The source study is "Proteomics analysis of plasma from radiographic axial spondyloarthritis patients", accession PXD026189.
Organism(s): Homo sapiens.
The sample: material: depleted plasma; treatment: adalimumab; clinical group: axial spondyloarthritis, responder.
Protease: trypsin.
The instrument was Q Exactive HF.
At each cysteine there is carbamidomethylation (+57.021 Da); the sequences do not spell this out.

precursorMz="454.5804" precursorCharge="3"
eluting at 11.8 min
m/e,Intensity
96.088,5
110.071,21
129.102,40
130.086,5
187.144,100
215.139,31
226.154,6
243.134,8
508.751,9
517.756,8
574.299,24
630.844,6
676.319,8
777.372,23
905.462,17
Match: TLIEKTN[+0.9840]EERK (fairly confident)
Molecular formula: C57H100N16O22 | Monoisotopic mass: 1360.7198 Da | Matched intensity: 90% | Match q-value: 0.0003 | Protein's organism: Homo sapiens | Measured neutral mass: 1360.719 Da
Marked peaks:
m/z 187.144: a2
m/z 129.102: y1-H2O
m/z 215.139: b2
m/z 574.299: y9++
m/z 777.372: y6
m/z 905.462: y7
m/z 508.751: y8-H2O++
m/z 243.134: internal IE
m/z 676.319: y5
m/z 517.756: y8++
m/z 630.844: y10++
m/z 130.086: y1-NH3